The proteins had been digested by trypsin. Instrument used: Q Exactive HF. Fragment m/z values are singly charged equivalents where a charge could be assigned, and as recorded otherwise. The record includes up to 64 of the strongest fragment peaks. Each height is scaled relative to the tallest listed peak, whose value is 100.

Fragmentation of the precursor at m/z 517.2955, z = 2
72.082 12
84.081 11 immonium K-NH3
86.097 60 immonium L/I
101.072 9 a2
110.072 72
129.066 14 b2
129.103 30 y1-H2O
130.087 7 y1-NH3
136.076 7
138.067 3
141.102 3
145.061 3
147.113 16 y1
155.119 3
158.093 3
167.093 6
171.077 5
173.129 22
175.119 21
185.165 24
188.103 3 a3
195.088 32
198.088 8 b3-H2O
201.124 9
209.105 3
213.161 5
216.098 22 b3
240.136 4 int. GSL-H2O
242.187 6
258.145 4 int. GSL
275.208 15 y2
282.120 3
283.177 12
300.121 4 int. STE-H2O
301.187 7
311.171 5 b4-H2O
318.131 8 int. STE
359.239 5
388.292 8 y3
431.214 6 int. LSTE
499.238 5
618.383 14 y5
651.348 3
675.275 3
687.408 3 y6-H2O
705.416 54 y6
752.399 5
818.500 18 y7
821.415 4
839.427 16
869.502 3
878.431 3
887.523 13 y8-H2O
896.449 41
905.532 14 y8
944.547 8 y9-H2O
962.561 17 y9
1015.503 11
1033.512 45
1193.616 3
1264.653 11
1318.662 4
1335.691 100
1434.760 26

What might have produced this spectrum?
{"AGSLSTEIKK": 0.99}

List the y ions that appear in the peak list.
y1, y2, y3, y5, y6, y7, y8 and y9.

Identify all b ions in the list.
b2 and b3.